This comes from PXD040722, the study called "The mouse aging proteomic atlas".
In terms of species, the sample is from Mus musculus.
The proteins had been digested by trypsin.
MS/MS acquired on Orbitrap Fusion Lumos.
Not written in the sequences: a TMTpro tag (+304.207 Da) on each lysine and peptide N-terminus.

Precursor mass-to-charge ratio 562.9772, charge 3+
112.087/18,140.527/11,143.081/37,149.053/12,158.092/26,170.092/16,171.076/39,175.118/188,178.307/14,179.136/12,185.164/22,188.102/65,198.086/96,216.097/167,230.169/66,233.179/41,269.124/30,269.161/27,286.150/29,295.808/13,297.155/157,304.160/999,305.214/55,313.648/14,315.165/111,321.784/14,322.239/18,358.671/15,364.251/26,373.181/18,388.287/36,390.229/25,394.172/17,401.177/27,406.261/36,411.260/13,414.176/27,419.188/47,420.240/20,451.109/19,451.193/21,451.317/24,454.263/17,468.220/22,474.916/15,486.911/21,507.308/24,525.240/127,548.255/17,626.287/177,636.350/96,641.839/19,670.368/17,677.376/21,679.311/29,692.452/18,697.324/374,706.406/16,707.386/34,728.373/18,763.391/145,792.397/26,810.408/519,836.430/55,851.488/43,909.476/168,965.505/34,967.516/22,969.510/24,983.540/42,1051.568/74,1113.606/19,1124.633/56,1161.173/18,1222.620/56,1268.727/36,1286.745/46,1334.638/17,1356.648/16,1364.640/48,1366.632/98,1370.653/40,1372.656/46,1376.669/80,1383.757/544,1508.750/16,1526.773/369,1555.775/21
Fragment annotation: 112.087 R-NH3 immonium | 158.092 y1-NH3 | 175.118 y1 | 286.150 y2-H2O | 304.160 y2 | 305.214 intact tag | 401.177 y3-H2O | 406.261 b1 | 419.188 y3 | 507.308 b2 | 636.350 b3 | 677.376 int. EKN[Deamidated] | 707.386 b4 | 836.430 b5 | 851.488 y4 | 1051.568 y6 | 1268.727 b6 | 1383.757 b7
Proposed peptide: TTEAEKN[Deamidated]ER - 0.99
Theoretical neutral mass: 1685.9081 Da; Protein: Moesin (Msn, P26041); Species: Mus musculus; Measured neutral mass: 1685.910 Da; Residues the ladder does not order: none